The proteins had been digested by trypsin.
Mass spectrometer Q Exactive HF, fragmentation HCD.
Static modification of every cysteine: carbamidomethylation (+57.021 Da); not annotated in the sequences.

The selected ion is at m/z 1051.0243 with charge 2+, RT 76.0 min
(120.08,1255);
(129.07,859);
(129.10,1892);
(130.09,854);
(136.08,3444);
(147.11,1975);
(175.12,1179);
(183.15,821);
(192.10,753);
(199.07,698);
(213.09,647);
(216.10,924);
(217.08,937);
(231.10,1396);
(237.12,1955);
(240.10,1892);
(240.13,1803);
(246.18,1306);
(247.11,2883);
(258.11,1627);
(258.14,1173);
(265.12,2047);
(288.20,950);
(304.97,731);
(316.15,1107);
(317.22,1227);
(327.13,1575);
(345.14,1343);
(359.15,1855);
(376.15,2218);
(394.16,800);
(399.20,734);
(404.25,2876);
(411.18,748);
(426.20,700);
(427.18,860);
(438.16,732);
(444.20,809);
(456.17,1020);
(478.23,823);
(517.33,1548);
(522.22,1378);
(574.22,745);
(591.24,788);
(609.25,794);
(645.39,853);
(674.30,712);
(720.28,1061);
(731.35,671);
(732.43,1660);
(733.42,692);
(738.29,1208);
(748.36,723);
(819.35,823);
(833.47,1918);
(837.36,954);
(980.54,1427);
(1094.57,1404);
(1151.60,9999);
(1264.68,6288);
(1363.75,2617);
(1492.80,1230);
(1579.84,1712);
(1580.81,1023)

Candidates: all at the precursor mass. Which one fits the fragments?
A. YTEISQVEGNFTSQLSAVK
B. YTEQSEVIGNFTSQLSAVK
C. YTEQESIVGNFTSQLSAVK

B, namely YTEQSEVIGNFTSQLSAVK.

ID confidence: 99%
Interpreted peaks: 120.08 imm(F), 129.10 y1-18, 130.09 y1-17, 136.08 imm(Y), 147.11 y1, 199.07 int. SE-18, 213.09 int. TE-18, 216.10 int. QS, 217.08 int. SE, 231.10 int. TE, 237.12 a2, 240.10 int. EQ-18, 240.13 int. SAV-18, 246.18 y2, 247.11 b2-18, 258.11 int. EQ, 258.14 int. SAV, 265.12 b2, 316.15 int. SEV, 317.22 y3, 327.13 int. EQS-18, 345.14 int. EQS, 359.15 int. TEQ, 376.15 b3-18, 394.16 b3, 404.25 y4, 517.33 y5, 522.22 b4, 591.24 b5-18, 609.25 b5, 645.39 y6, 720.28 b6-18, 738.29 b6, 819.35 b7-18, 833.47 y8, 837.36 b7, 980.54 y9, 1094.57 y10, 1151.60 y11, 1264.68 y12, 1363.75 y13, 1492.80 y14, 1579.84 y15